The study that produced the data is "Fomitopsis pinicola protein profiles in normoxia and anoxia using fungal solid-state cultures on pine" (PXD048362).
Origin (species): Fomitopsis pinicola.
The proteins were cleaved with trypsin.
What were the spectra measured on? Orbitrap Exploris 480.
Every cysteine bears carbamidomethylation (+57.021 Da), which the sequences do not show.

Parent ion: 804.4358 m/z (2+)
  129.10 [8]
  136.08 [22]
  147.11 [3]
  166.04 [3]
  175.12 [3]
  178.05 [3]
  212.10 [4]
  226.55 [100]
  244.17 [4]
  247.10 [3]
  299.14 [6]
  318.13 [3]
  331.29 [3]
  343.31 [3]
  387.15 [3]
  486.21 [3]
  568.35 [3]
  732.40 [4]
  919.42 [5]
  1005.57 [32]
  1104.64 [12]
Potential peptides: {"TTDSVVPSTFLTALR": "probable, 90%"}
Mods: none
Precursor error: +0.3 ppm
Intensity explained: 25%
Backbone bonds with an ion: 4 of 14
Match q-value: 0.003
Protein: Ubiquitin carboxyl-terminal hydrolase (FOMPIDRAFT_1024471, S8FKS9)
Measured neutral mass: 1606.857 Da
Residues whose order the peaks leave open: T1-D3, S4-V5, P7-L14
Explained peaks:
| m/z | ion |
|---|---|
| 175.12 | y1 |
| 318.13 | b3 |
| 387.15 | b4-H2O |
| 486.21 | b5-H2O |
| 1005.57 | y9 |
| 1104.64 | y10 |